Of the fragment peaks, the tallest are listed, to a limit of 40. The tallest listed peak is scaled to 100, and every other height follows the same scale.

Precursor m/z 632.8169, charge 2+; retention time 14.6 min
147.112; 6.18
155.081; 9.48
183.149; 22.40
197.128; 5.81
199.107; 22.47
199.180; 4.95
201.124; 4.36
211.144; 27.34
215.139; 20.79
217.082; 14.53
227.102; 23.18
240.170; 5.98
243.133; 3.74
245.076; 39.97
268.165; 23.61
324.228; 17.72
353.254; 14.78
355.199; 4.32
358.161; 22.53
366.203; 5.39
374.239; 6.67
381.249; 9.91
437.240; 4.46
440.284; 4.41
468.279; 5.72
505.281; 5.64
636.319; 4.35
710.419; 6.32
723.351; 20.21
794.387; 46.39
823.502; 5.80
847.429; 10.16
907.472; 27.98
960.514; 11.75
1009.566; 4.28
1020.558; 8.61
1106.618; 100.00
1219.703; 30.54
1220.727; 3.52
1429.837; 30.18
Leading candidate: DELLASMMAGVK
Est. probability: 0.99
Runners-up: none
Modified residues: none | Chemical formula: C53H93N13O18S2 | Theoretical neutral mass: 1263.6203 Da | Measured neutral mass: 1263.619 Da | Order taken from the database: D1-E2, A9-V11
Identified fragments:
* 794.387 = y8
* 245.076 = b2
* 907.472 = y9
* 358.161 = b3
* 723.351 = y7
* 217.082 = a2
* 1020.558 = y10
* 374.239 = y4
* 147.112 = y1
* 505.281 = y5
* 636.319 = y6

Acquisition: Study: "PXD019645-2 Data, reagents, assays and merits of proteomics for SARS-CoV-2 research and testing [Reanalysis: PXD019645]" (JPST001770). Digested with trypsin. Mass spectrometer: Orbitrap Fusion Lumos.